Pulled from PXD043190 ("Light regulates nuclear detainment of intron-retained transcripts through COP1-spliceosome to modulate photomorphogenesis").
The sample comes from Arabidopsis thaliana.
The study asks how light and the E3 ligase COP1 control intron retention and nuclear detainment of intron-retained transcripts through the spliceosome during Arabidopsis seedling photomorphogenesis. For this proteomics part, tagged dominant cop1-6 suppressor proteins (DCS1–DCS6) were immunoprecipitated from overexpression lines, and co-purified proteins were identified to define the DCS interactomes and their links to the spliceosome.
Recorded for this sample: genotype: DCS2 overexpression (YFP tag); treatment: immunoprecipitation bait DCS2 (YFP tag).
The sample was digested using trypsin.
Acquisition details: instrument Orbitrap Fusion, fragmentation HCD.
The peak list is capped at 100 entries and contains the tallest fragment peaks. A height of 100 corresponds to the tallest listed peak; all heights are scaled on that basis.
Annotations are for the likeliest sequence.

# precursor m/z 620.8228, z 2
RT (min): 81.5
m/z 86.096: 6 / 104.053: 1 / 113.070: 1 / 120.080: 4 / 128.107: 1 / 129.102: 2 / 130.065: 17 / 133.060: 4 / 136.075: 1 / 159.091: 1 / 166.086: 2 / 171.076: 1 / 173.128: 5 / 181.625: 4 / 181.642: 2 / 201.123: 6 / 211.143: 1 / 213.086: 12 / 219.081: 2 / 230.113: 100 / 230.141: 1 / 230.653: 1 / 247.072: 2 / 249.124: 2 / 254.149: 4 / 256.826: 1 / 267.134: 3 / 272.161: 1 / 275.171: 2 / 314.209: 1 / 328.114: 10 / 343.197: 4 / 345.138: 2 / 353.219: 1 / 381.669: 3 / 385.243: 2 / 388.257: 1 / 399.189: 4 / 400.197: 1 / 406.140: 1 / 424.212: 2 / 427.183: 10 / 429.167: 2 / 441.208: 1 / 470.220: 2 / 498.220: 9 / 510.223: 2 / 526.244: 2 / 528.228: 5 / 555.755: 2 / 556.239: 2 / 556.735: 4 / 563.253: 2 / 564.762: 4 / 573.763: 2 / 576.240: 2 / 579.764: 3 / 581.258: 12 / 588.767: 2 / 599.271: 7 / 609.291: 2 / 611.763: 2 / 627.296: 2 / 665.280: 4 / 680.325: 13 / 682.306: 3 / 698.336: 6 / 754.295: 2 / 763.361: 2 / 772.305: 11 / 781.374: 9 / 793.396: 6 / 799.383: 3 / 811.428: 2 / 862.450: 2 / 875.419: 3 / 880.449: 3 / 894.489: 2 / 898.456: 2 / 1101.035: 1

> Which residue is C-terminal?
N, that is, asparagine.

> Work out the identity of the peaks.
86.096 → imm L/I
133.060 → y1
173.128 → a2
201.123 → b2
211.143 → int IP
213.086 → y2-NH3
230.113 → y2
254.149 → int VAT-H2O
272.161 → int VAT
314.209 → int TVI
328.114 → int PDD
343.197 → y3
385.243 → int ATVI
427.183 → int PDDV
498.220 → int PDDVA
510.223 → b5-H2O
528.228 → b5
609.291 → b6-H2O
627.296 → b6
680.325 → b7-H2O
698.336 → b7
781.374 → b8-H2O
799.383 → b8
898.456 → b9

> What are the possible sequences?
VTPDDVATVIPN
ID confidence: 99%
Competing matches: none close

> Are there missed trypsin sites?
Missed sites: 0.

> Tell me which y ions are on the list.
y1, y2 and y3.

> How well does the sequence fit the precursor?
-2.9 ppm, based on a calculated m/z of 620.8246.